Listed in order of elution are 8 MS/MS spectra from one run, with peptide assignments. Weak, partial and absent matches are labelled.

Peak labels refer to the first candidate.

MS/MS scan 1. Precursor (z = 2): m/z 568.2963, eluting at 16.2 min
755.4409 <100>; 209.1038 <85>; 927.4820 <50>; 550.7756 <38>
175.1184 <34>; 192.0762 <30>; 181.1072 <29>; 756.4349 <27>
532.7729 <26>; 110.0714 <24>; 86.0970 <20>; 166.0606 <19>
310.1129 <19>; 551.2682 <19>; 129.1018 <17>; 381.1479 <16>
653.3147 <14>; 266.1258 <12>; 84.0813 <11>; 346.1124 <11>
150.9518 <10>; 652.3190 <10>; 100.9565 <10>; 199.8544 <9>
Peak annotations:
86.0970 → imm(L/I)
110.0714 → imm(H)
175.1184 → y1
181.1072 → a2
209.1038 → b2
266.1258 → b3
310.1129 → internal HGD
381.1479 → b4
532.7729 → y9++
755.4409 → y6
927.4820 → y8
Matches: {"AHGDPQLLER": 0.99}
Mods: none | Explained intensity: 65% | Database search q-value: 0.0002 | Species: Aspergillus brasiliensis

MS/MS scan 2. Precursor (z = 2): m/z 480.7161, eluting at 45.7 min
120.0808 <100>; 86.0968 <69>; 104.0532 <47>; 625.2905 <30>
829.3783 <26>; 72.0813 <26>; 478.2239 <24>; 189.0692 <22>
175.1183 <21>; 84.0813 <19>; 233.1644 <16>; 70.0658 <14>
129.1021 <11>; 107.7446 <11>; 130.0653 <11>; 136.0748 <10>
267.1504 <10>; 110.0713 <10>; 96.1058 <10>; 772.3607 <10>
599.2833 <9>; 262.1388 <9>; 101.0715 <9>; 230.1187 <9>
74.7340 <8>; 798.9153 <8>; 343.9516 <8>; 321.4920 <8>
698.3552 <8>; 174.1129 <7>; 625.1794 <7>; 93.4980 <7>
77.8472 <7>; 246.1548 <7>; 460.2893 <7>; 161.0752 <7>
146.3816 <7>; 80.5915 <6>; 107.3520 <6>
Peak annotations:
104.0532 → imm(M)
120.0808 → imm(F)
161.0752 → a2
175.1183 → y1
189.0692 → b2
478.2239 → y4
625.2905 → y5
772.3607 → y6
829.3783 → y7
Matches: {"MGFFSTDR": 0.99}
Mods: none | Explained intensity: 45% | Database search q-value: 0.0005 | Species: Aspergillus brasiliensis

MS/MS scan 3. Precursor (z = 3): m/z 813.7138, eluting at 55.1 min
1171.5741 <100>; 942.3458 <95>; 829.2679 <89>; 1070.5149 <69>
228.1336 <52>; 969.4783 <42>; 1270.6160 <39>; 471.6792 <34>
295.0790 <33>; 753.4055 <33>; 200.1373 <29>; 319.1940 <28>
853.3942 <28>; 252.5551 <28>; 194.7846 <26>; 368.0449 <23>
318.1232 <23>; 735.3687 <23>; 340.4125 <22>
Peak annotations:
200.1373 → y2-H2O
228.1336 → internal VQ
295.0790 → b2
319.1940 → y3
753.4055 → y7
829.2679 → b8
942.3458 → b9
969.4783 → y9
1070.5149 → y10
1171.5741 → y11
Matches: {"M(+15.99)M(+15.99)SSSESGLVQVTTTDGYTITAK": 0.90}
Mods: oxidation on M1 and oxidation on M2 | Explained intensity: 70% | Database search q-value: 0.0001 | Species: Aspergillus brasiliensis

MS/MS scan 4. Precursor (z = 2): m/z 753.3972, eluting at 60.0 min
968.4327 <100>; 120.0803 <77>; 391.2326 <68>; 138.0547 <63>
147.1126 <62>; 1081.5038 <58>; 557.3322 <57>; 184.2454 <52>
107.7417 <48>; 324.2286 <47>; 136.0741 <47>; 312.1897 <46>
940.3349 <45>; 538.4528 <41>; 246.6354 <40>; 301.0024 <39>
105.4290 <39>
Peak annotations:
120.0803 → imm(F)
147.1126 → y1
312.1897 → b3
324.2286 → internal PLL
968.4327 → y9
1081.5038 → y10
Matches: {"TPLLIGTNFDEGTK": 0.90}
Mods: none | Explained intensity: 42% | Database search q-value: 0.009 | Species: Aspergillus brasiliensis

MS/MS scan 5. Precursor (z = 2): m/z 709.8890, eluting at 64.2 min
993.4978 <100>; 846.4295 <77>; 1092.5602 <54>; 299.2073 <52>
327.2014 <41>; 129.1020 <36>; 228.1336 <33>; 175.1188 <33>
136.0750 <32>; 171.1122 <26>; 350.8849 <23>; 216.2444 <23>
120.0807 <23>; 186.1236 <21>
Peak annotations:
120.0807 → imm(F)
171.1122 → b2
175.1188 → y1
228.1336 → b3
299.2073 → a4
327.2014 → b4
846.4295 → y8
993.4978 → y9
1092.5602 → y10
Matches: {"LGGVVFGSDLVAER": 0.90}
Mods: none | Explained intensity: 76% | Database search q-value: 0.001 | Species: Aspergillus brasiliensis

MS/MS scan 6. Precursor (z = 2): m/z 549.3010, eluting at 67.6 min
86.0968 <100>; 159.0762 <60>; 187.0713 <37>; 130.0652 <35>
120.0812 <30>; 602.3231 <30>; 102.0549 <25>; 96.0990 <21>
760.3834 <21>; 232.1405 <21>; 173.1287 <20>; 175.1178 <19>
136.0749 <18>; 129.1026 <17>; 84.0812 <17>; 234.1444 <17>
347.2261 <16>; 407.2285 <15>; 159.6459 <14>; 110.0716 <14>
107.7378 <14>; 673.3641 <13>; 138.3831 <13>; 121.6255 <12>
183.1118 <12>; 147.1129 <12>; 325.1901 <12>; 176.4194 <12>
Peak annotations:
86.0968 → imm(L/I)
175.1178 → y1
232.1405 → y2
407.2285 → b4-H2O
602.3231 → y6
673.3641 → y7
760.3834 → y8
Matches: {"(-17.03)-QILSAGVVDGR": 0.99}
Mods: cyclisation to pyroglutamate on the N-terminus | Explained intensity: 34% | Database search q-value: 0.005 | Species: Aspergillus brasiliensis

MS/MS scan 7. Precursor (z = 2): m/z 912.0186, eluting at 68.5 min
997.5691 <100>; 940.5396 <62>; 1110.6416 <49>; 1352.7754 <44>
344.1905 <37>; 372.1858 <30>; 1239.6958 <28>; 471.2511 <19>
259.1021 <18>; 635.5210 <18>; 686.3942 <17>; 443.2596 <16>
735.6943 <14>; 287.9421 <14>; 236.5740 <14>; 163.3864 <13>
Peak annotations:
259.1021 → b3
344.1905 → a4
372.1858 → b4
443.2596 → a5
471.2511 → b5
940.5396 → y10
997.5691 → y11
1110.6416 → y12
1239.6958 → y13
1352.7754 → y14
Matches: {"GSNIVIEIGPSATLAGPVK": 0.90}
Mods: none | Explained intensity: 82% | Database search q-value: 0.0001 | Species: Aspergillus brasiliensis

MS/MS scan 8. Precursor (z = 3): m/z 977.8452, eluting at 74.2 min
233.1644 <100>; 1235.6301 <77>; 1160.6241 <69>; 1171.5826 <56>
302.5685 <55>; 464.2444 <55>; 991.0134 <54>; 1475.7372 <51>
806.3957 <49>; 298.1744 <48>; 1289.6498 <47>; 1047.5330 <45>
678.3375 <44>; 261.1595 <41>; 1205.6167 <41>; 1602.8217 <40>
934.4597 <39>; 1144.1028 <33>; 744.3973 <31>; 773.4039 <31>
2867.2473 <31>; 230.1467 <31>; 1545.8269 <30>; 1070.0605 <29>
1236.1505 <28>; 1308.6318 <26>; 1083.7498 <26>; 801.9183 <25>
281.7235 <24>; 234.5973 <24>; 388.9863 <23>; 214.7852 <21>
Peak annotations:
298.1744 → b3-H2O
744.3973 → y7
773.4039 → y14++
801.9183 → y15++
1205.6167 → y11
1545.8269 → y14
1602.8217 → y15
Matches: {"TTLFKDFVTIYGPDKFTNVTNGVTPR": 0.60, "something unlisted": 0.40}
Likely interfering peptide: FLEQQNQVLQTKWELLQQVDTSTR [z=3] - b2 261.1595, y4 464.2444, y6 678.3375, y7 806.3957, y8 934.4597, y10 1160.6241

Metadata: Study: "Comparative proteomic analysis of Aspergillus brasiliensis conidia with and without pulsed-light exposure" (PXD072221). Taxonomy: Aspergillus brasiliensis CBS 101740. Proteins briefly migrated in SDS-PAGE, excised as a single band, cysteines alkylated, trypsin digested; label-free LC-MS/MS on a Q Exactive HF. Sample details: strain: CBS 101740; material: conidia; treatment: untreated control; dose: 0 J/cm2. Enzyme used for proteolysis: trypsin. Source instrument: Q Exactive HF.